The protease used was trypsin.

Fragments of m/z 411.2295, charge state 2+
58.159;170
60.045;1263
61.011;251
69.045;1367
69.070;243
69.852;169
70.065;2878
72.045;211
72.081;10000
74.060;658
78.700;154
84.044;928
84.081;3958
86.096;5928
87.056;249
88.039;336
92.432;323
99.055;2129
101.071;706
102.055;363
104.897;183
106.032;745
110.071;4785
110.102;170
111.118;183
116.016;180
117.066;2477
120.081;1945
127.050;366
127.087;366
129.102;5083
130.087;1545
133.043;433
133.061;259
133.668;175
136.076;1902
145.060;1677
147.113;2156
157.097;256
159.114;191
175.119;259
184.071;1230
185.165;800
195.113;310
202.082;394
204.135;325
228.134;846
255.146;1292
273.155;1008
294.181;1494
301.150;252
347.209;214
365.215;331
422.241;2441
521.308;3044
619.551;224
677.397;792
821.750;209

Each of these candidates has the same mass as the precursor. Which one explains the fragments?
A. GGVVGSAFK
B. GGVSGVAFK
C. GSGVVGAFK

C - GSGVVGAFK. b and y ions matched in the spectrum: 3 for A, 5 for B and 9 for C.

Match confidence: 99%
Assignments: 72.08 imm(V), 129.10 y1-H2O, 84.08 imm(K-NH3), 521.31 y5, 117.07 a2, 422.24 y4, 147.11 y1, 120.08 imm(F), 145.06 b2, 130.09 y1-NH3, 294.18 y2, 60.05 imm(S), 184.07 b3-H2O, 273.16 a4, 228.13 int VGA, 677.40 y7, 202.08 b3, 127.05 b2-H2O, 365.22 y3, 157.10 int GV, 301.15 b4, 347.21 y3-H2O